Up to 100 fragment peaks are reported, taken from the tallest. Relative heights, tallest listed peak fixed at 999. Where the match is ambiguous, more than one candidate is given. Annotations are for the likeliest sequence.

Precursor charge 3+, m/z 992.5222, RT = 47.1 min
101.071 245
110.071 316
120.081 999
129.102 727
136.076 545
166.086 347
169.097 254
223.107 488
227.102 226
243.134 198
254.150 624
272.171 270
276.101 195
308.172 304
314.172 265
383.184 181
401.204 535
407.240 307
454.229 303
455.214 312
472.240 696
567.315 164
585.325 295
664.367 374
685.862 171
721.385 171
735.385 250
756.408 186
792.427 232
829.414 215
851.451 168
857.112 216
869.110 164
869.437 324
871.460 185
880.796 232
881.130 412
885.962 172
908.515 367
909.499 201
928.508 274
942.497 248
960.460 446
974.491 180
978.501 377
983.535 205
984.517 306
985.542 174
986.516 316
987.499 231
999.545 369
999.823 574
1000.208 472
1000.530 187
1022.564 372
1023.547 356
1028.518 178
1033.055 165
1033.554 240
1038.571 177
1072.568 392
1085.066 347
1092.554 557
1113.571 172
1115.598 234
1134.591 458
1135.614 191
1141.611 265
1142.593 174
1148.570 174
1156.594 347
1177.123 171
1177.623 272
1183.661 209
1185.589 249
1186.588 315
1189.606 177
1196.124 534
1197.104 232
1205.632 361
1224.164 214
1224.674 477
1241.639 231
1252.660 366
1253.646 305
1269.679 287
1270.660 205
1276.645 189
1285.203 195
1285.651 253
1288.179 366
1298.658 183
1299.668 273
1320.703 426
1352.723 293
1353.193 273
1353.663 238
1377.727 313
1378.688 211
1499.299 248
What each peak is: 166.086 -> y1+, 223.107 -> y2+, 664.367 -> y6+, 792.427 -> y7+, 978.501 -> y8+, 1092.554 -> y9+, 1205.632 -> y10+, 1038.571 -> y18++, 1196.124 -> y21++, 1252.660 -> y22++, 1288.179 -> y23++, 1352.723 -> y24++, 401.204 -> b4+, 472.240 -> b5+, 585.325 -> b6+, 1185.589 -> b11+, 685.862 -> b13++, 735.385 -> b14++, 829.414 -> b16++, 885.962 -> b17++, 942.497 -> b18++, 999.545 -> b19++, 1156.594 -> b21++, 1320.703 -> b24++, 254.150 -> b3-H2O+, 454.229 -> b5-H2O+, 567.315 -> b6-H2O+, 1353.663 -> b13-NH3+, 1276.645 -> b23-NH3++, 986.516 -> parent-H2O+++, 314.172 -> int(LEA), 101.071 -> imm. Q, 120.081 -> imm. F, 1186.588 -> b11+ isotope
Leading candidate: ASLEAIAEDREKGVSTLLNWQKEALGF
Conf.: secure, 99%
Molecular formula: C132H211N35O43; Calculated monoisotopic mass: 2974.5400 Da; Backbone bonds with an ion: 17 of 26; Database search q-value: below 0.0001; Source protein: 3'-5' exonuclease (Amuc_0573, B2UPD3); Protein positions: 326-352

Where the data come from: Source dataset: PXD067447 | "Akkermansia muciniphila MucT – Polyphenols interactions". The sample derives from Akkermansia muciniphila ATCC BAA-835. Recorded for this sample: strain: MucT (ATCC BAA-835); material: cells; medium: basal medium; treatment: vehicle control; time: 21 h. Peptides were produced with trypsin as the protease. MS2 spectra: HCD, acquired on Orbitrap Exploris 480.